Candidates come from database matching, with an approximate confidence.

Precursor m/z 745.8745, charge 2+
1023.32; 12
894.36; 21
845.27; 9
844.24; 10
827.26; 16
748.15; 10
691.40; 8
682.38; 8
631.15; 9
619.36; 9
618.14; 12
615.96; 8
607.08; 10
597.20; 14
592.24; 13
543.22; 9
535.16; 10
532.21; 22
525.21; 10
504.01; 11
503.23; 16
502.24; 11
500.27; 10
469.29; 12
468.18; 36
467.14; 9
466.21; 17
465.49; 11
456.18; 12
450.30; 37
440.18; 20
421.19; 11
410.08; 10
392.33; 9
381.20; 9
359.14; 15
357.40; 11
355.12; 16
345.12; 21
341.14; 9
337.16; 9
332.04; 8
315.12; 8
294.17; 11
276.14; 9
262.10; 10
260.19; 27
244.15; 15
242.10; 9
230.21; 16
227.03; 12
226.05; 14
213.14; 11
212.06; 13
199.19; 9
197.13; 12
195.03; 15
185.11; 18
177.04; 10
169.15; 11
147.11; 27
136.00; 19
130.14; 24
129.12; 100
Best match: (-nh3)-QDKLEFEDGSVLK
ID confidence: confident, 99%
Modifications: ammonia loss on the N-terminus
Formula: C66H103N15O24
Monoisotopic mass: 1489.7300 Da
Bonds covered: 9 of 12
Protein's organism: Mus musculus
Fragment matches: 147.11 (y_1); 260.19 (y_2); 359.14 (y_3); 503.23 (y_5); 618.14 (y_6); 894.36 (y_8); 1023.32 (y_9); 227.03 (b_2); 355.12 (b_3); 468.18 (b_4); 597.20 (b_5); 129.12 (y_1-H2O); 242.10 (y_2-H2O); 341.14 (y_3-H2O); 337.16 (b_3-H2O); 450.30 (b_4-H2O); 440.18 (a_4); 469.29 (b_4+i)

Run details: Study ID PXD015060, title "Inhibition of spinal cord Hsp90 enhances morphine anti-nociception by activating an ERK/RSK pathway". Organism of origin: Mus musculus. Recorded for this sample: material: spinal cord lysate; extract: SDS-PAGE gel slice, in-gel trypsin digest. Mass spectrometer used: Orbitrap Fusion Lumos. MS2 resolution: low (0.5 m/z tolerance).